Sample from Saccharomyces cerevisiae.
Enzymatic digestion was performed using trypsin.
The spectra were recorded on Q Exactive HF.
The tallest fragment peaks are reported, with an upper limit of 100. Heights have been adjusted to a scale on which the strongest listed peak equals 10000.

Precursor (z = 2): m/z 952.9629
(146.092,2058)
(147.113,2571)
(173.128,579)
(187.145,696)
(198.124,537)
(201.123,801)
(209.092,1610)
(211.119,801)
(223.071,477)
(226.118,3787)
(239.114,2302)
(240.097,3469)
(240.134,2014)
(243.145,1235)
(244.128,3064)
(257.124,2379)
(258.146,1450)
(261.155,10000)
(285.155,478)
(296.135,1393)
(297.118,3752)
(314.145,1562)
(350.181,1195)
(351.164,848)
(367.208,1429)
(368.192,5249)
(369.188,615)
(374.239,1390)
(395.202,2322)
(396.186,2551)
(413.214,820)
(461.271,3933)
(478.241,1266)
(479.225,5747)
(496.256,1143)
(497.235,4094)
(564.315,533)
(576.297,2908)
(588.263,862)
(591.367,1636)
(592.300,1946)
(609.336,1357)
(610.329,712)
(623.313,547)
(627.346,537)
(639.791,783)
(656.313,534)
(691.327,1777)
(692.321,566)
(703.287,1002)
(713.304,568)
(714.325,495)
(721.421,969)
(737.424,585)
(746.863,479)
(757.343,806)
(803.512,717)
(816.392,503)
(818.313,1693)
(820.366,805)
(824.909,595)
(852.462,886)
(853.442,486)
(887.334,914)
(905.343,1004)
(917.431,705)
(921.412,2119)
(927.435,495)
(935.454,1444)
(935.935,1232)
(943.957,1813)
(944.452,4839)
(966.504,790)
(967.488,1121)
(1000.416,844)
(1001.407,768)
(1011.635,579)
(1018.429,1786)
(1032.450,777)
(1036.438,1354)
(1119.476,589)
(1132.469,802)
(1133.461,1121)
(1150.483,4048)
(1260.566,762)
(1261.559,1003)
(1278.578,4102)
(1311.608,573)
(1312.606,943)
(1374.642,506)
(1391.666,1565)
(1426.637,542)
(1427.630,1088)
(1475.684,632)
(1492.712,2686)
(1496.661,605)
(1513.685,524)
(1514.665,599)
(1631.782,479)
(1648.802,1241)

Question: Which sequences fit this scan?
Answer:
1. QQGVTIKNDTEDDSINK, near certain, 99%

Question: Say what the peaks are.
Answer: 147.113 (y1), 261.155 (y2), 374.239 (y3), 461.271 (y4), 576.297 (y5), 691.327 (y6), 820.366 (y7), 921.412 (y8), 1036.438 (y9), 1150.483 (y10), 1278.578 (y11), 639.791 (y11++), 1391.666 (y12), 1492.712 (y13), 746.863 (y13++), 1648.802 (y15), 824.909 (y15++), 257.124 (b2), 314.145 (b3), 413.214 (b4), 627.346 (b6), 243.145 (y2-H2O), 244.128 (y2-NH3), 1018.429 (y9-H2O), 1132.469 (y10-H2O), 1133.461 (y10-NH3), 1260.566 (y11-H2O), 1261.559 (y11-NH3), 1374.642 (y12-NH3), 1475.684 (y13-NH3), 1631.782 (y15-NH3), 816.392 (y15-NH3++), 239.114 (b2-H2O), 240.097 (b2-NH3), 296.135 (b3-H2O), 297.118 (b3-NH3), 395.202 (b4-H2O), 396.186 (b4-NH3), 497.235 (b5-NH3), 609.336 (b6-H2O), 737.424 (b7-H2O), 852.462 (b8-NH3), 966.504 (b9-H2O), 967.488 (b9-NH3), 1311.608 (b12-H2O), 1312.606 (b12-NH3), 656.313 (b12-H2O++), 1426.637 (b13-H2O), 1427.630 (b13-NH3), 1513.685 (b14-H2O), 1514.665 (b14-NH3), 757.343 (b14-H2O++), 943.957 (parent-H2O++), 944.452 (parent-NH3++), 173.128 (int VT-CO), 201.123 (int VT), 240.134 (int GVT-H2O), 258.146 (int GVT), 285.155 (int QGV)